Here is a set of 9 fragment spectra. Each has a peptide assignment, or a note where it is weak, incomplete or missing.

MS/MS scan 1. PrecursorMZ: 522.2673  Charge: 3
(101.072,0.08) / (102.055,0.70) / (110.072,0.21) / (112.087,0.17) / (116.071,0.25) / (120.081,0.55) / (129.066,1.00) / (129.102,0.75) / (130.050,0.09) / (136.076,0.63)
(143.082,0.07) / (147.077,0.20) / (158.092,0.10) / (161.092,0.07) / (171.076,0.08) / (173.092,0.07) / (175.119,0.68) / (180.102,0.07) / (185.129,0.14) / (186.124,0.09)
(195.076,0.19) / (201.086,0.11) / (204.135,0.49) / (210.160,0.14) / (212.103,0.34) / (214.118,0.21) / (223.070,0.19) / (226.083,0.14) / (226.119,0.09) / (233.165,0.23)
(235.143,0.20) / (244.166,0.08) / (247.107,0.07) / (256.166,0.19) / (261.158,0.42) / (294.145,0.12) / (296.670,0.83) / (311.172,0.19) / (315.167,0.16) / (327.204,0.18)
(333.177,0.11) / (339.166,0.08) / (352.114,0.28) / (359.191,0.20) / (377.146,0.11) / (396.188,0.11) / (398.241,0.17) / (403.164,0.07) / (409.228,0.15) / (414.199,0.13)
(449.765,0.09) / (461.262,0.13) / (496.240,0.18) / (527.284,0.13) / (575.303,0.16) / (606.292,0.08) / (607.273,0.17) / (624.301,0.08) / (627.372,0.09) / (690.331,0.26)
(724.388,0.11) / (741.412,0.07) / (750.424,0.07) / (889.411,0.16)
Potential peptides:
#1 KLELE[+14.0157]NAEQYEGK (0.40)
#2 KLE[+14.0157]LENAEQYEGK (0.35)
The fragments leave the site open.
Identified fragments (top candidate): 129.102 (y1-H2O), 102.055 (E immonium), 136.076 (Y immonium), 204.135 (y2), 496.240 (y4), 607.273 (y5-NH3), 315.167 (y3-H2O), 333.177 (y3), 724.388 (b6-NH3), 627.372 (b5), 186.124 (y2-H2O), 101.072 (Q immonium), 624.301 (y5), 606.292 (y5-H2O), 741.412 (b6)

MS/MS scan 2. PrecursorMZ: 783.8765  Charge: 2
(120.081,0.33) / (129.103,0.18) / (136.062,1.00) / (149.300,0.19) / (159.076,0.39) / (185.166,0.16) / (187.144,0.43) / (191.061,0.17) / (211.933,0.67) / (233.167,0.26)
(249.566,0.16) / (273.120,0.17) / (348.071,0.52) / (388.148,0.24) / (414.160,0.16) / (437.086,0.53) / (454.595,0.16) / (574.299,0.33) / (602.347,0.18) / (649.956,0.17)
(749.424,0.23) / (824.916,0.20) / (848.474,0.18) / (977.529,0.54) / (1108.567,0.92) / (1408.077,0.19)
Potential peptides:
#1 TGNDAMEVFE[+14.0157]QALK (0.85)
Calculated monoisotopic mass: 1565.7396 Da
Bond coverage: 8 of 13
Protein: Small ribosomal subunit protein uS7 (rpsG, P21469)
Order not fixed by the main ion series: T1-G2, E10-K14
Identified fragments: 1108.567 (y9), 977.529 (y8), 159.076 (b2), 120.081 (F immonium), 388.148 (b4), 749.424 (y6), 129.103 (y1-H2O), 848.474 (y7), 602.347 (y5), 273.120 (b3)

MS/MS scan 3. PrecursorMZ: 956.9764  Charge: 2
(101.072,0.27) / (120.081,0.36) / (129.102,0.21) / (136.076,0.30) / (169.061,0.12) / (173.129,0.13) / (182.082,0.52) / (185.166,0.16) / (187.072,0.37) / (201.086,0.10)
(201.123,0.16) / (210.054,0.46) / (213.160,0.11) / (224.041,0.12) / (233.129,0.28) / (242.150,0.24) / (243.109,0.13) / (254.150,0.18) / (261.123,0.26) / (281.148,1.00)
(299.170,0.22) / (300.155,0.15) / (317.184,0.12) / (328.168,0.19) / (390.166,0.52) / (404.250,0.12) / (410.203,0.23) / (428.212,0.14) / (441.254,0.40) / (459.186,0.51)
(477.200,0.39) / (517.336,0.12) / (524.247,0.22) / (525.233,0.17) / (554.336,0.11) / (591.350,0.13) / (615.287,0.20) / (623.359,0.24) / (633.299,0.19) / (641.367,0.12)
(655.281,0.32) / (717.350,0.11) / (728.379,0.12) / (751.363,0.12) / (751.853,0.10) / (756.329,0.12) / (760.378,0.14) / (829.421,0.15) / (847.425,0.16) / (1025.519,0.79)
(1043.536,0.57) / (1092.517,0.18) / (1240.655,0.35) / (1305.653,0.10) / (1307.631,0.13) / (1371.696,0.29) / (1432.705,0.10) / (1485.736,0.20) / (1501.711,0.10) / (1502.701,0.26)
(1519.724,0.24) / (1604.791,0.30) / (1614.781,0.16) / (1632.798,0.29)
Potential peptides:
#1 EGLQNMTLRPYESIVY (0.99)
Calculated monoisotopic mass: 1911.9400 Da
Bond coverage: 10 of 15
Protein: Trehalose-6-phosphate hydrolase (treA, P39795)
Order not fixed by the main ion series: E1-G2, T7-R9, P10-E12
Identified fragments: 281.148 (y2), 1025.519 (b9-H2O), 1043.536 (b9), 390.166 (PYE internal), 182.082 (y1), 477.200 (PYES internal), 187.072 (b2), 1240.655 (y10), 655.281 (b6-H2O), 136.076 (Y immonium), 1632.798 (b14), 1371.696 (y11), 233.129 (PY-CO internal), 101.072 (Q immonium), 261.123 (PY internal), 1502.701 (b13-NH3), 242.150 (LQ internal), 1519.724 (b13), 410.203 (b4-H2O), 299.170 (GLQ internal), 524.247 (b5-H2O), 1485.736 (y12), 525.233 (b5-NH3), 1614.781 (b14-H2O), 201.123 (SI internal), 185.166 (IV-CO internal), 300.155 (b3), 760.378 (b13^2+), 428.212 (b4), 173.129 (SI-CO internal), 243.109 (QN internal), 169.061 (b2-H2O), 756.329 (b7-H2O), 751.363 (b13-H2O^2+), 213.160 (IV internal), 1501.711 (b13-H2O), 1432.705 (b12), 751.853 (b13-NH3^2+)

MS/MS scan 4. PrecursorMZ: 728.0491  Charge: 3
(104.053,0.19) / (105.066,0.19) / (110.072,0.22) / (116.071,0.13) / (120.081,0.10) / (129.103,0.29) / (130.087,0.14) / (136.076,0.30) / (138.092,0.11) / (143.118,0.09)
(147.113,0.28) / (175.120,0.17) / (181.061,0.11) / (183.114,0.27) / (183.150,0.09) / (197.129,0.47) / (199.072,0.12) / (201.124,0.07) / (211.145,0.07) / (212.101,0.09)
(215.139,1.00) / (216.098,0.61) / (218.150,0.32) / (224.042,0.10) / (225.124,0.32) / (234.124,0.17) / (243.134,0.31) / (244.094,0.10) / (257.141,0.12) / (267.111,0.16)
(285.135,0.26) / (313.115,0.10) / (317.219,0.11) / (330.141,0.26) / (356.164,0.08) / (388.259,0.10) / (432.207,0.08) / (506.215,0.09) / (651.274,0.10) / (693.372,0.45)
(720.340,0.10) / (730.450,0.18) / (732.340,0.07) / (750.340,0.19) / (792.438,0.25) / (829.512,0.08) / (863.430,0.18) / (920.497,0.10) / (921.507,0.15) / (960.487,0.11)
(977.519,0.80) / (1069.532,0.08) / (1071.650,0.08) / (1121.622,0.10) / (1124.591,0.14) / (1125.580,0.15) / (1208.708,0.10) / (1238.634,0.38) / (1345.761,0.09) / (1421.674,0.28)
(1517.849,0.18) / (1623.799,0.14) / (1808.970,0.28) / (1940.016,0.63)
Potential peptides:
#1 E[+14.0157]VMYQTAHHELVASALAVAK (0.90)
Calculated monoisotopic mass: 2181.1252 Da
Bond coverage: 12 of 19
Protein: Aryl-phospho-beta-D-glucosidase BglA (bglA, P42973)
Order not fixed by the main ion series: E1-V2, Y4-Q5, T6-A7, E10-L11, A13-L16
Identified fragments: 215.139 (a2), 1940.016 (y18), 218.150 (y2), 225.124 (b2-H2O), 243.134 (b2), 136.076 (Y immonium), 129.103 (y1-H2O), 1808.970 (y17), 147.113 (y1), 110.072 (H immonium), 104.053 (M immonium), 730.450 (y8), 1517.849 (y15), 130.087 (y1-NH3), 116.071 (a1), 317.219 (y3), 388.259 (y4), 1208.708 (y12), 1345.761 (y13), 829.512 (y9), 1071.650 (y11), 356.164 (b3-H2O), 201.124 (y2-NH3)

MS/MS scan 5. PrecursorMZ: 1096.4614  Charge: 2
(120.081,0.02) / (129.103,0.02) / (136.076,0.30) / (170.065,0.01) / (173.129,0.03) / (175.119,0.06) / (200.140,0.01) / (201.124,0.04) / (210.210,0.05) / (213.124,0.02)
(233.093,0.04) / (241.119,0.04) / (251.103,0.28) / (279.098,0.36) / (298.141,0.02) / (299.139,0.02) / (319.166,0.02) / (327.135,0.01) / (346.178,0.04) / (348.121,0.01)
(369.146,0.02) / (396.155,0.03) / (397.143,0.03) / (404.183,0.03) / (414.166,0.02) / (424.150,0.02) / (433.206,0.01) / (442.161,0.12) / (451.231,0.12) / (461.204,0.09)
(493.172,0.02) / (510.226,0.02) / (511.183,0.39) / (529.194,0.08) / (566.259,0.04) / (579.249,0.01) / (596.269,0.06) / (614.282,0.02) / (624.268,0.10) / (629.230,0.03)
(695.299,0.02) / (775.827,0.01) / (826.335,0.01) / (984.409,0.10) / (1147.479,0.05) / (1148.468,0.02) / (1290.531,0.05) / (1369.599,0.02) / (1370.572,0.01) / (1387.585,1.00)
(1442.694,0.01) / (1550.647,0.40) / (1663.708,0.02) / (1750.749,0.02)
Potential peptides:
#1 DYYSIYPE[+14.0157]YGTMEDFER (0.90)
Calculated monoisotopic mass: 2190.9092 Da
Bond coverage: 13 of 16
Protein: Trehalose-6-phosphate hydrolase (treA, P39795)
Order not fixed by the main ion series: D1-Y2, G10-T11, F15-E16
Identified fragments: 1387.585 (y11), 1550.647 (y12), 511.183 (b4-H2O), 279.098 (b2), 136.076 (Y immonium), 251.103 (a2), 442.161 (b3), 451.231 (y3), 624.268 (b5-H2O), 984.409 (y8), 461.204 (PE[+14.0157]YG internal), 529.194 (b4), 175.119 (y1), 1147.479 (y9), 1290.531 (y10), 201.124 (SI internal), 241.119 (PE[+14.0157] internal), 566.259 (y4), 173.129 (SI-CO internal), 404.183 (YPE[+14.0157] internal), 1750.749 (y14), 695.299 (y5), 299.139 (YY-CO internal), 424.150 (b3-H2O), 213.124 (PE[+14.0157]-CO internal), 120.081 (F immonium), 414.166 (a3), 327.135 (YY internal), 826.335 (y6), 775.827 (y12^2+)

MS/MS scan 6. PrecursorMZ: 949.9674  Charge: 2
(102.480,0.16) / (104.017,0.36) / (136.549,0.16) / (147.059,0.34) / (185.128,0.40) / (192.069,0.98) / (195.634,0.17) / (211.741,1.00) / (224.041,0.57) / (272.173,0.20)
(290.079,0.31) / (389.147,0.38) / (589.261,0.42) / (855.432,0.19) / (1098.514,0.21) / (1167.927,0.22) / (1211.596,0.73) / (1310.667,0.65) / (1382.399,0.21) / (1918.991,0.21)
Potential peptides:
#1 SLC[+71.0371]DVVLDQPE[+14.0157]NASAPR (0.35)
Identified fragments: 1211.596 (y11), 1310.667 (y12), 589.261 (b5), 389.147 (C[+71.0371]DV internal), 1098.514 (y10), 272.173 (y2), 855.432 (y8)

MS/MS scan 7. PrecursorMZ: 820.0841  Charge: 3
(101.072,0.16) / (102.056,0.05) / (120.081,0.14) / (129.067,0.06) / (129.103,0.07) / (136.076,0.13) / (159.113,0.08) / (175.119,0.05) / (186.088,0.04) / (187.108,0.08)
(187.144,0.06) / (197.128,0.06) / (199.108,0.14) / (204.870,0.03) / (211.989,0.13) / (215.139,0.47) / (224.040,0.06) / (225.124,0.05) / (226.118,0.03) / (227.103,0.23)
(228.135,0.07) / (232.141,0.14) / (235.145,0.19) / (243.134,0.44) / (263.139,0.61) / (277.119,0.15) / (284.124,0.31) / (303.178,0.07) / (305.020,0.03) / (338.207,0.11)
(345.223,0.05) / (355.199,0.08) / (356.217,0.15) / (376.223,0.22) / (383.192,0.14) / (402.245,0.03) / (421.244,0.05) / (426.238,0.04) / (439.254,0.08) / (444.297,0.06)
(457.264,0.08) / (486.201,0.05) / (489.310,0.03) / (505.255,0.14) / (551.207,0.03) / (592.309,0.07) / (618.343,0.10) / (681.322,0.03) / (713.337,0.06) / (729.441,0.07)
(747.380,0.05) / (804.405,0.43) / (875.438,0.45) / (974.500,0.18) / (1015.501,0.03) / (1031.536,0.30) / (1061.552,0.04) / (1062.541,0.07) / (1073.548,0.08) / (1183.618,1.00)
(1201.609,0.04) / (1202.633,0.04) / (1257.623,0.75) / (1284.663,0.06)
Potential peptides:
#1 VYILGEGNQVQPEGVAGELCVAGR (0.90)
Identified fragments: 1183.618 (b11-H2O), 1257.623 (y13), 263.139 (b2), 215.139 (EL-CO internal), 875.438 (y9), 243.134 (EL internal), 804.405 (y8), 284.124 (PEG internal), 1031.536 (y11), 227.103 (PE internal), 376.223 (b3), 235.145 (a2), 974.500 (b9), 101.072 (Q immonium), 232.141 (y2), 199.108 (PE-CO internal), 505.255 (y5), 383.192 (PEGV internal), 136.076 (Y immonium), 618.343 (y6), 1073.548 (b10), 303.178 (y3), 228.135 (QV internal), 129.067 (AG internal), 225.124 (EL-H2O internal), 747.380 (y7), 175.119 (y1), 102.056 (E immonium), 1201.609 (b11), 226.118 (QP internal), 489.310 (b4), 402.245 (y4)

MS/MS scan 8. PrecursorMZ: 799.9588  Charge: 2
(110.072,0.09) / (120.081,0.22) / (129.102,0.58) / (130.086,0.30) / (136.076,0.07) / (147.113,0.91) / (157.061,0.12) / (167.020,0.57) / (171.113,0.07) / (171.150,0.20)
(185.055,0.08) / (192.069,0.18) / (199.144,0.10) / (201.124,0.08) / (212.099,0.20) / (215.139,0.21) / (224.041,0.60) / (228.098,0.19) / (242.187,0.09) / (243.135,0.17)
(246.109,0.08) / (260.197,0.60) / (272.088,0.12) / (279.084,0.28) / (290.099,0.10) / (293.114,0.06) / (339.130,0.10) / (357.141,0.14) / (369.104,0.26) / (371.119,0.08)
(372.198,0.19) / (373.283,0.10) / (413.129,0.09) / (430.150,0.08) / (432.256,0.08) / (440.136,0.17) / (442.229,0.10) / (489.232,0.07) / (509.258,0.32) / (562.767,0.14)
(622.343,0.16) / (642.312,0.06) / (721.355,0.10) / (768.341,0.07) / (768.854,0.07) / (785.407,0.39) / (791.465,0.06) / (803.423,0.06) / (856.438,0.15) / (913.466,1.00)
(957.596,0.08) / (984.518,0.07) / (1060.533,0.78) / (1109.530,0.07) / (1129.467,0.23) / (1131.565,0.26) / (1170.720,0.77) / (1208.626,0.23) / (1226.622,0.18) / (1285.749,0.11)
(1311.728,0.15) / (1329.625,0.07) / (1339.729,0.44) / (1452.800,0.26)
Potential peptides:
#1 ELAN[+0.9840]GRPVVTTSLLK (0.99)
Calculated monoisotopic mass: 1597.9039 Da
Bond coverage: 7 of 14
Protein: tRNA modification GTPase MnmE (mnmE, P25811)
Order not fixed by the main ion series: E1-L2, G5-R6, P7-S12
Identified fragments: 147.113 (y1), 1170.720 (y11), 260.197 (y2), 129.102 (y1-H2O), 1339.729 (b13), 130.086 (y1-NH3), 1452.800 (b14), 1208.626 (b12-H2O), 215.139 (a2), 1226.622 (b12), 243.135 (b2), 1311.728 (a13), 1285.749 (y12), 373.283 (y3), 721.355 (b7-H2O), 242.187 (y2-H2O), 957.596 (y9), 642.312 (b6)

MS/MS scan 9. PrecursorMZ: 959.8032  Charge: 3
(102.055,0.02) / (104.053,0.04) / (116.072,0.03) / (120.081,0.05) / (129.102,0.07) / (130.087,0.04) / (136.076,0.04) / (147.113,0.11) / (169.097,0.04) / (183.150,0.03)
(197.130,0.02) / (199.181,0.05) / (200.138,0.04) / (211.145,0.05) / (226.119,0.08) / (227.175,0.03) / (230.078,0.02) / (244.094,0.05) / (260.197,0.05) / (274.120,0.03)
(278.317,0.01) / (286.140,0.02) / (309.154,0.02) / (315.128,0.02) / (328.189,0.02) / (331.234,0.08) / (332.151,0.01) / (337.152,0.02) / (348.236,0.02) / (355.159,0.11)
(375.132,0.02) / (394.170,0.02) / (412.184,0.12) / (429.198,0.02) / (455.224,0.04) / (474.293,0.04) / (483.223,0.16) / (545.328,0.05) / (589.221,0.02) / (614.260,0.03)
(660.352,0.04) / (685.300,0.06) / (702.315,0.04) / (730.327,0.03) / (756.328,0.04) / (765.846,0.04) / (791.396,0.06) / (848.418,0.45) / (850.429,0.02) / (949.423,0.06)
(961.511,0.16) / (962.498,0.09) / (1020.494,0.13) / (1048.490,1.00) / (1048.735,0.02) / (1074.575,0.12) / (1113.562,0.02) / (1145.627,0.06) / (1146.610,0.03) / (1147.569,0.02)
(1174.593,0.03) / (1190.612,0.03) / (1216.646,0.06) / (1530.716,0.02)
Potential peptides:
#1 RGEFMNE[+14.0157]AVPAGEGAMAAILGMDAE[+14.0157]ALK (0.30)
#2 RGE[+14.0157]FMNEAVPAGEGAMAAILGMDAE[+14.0157]ALK (0.30)
#3 R[+14.0157]GEFMNEAVPAGEGAMAAILGMDAE[+14.0157]ALK (0.25)
The fragments leave the site open.
Protein: Malonyl CoA-acyl carrier protein transacylase (fabD, P71019)
Identified fragments (top candidate): 1048.490 (b9), 848.418 (y8), 483.223 (PAGEGA internal), 961.511 (y9), 1020.494 (a9), 412.184 (PAGEG internal), 1074.575 (y10), 355.159 (PAGE internal), 147.113 (y1), 226.119 (PAG internal), 331.234 (y3), 129.102 (y1-H2O), 1145.627 (y11), 949.423 (b8), 791.396 (y7), 1216.646 (y12), 120.081 (F immonium), 545.328 (y5), 260.197 (y2), 244.094 (GEG internal), 199.181 (IL-CO internal), 474.293 (y4), 130.087 (y1-NH3), 104.053 (M immonium), 765.846 (b15^2+), 660.352 (y6), 169.097 (PA internal), 730.327 (b14^2+), 274.120 (AMA internal), 227.175 (IL internal), 1530.716 (b15), 102.055 (E immonium), 197.130 (VP internal), 375.132 (GMDA internal), 315.128 (AGEG internal), 286.140 (AE[+14.0157]A internal), 328.189 (E[+14.0157]AL internal)

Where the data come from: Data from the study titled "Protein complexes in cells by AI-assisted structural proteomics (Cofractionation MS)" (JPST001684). The sample under study is from Bacillus subtilis subsp. subtilis str. 168. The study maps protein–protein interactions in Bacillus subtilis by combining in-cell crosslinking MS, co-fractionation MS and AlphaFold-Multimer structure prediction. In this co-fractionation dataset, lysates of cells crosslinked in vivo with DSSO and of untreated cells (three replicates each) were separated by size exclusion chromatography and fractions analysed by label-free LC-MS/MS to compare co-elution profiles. Protease for the digest: trypsin. Data acquired on Q Exactive.